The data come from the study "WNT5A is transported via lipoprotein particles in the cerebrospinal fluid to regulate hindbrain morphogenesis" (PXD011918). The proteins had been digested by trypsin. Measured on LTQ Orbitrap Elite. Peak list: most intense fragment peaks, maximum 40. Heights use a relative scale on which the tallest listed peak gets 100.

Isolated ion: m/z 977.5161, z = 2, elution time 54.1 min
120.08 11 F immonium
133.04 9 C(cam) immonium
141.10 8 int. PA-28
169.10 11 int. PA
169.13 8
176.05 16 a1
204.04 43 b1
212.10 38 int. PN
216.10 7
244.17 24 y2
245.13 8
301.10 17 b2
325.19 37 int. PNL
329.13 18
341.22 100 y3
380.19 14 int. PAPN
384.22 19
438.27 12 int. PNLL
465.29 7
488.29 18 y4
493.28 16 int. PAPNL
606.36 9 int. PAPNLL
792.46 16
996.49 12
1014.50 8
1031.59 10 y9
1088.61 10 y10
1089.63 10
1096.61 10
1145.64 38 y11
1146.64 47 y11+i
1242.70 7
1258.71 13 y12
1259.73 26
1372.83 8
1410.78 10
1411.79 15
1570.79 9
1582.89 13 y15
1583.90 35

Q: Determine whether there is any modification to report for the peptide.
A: Yep: carbamylation on the N-terminus and carbamidomethylation on C1.

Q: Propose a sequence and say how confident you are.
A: (+43.01)-C(+57.02)PAPNLLGGPSVFIFPPK, good

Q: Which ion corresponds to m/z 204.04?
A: Peak at m/z 204.04, assigned b1: the first residue (C), charge 1+.

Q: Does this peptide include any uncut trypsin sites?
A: No site was missed.

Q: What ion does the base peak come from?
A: The ion y3 accounts for m/z 341.22: the last 3 residues (PPK), charge 1+.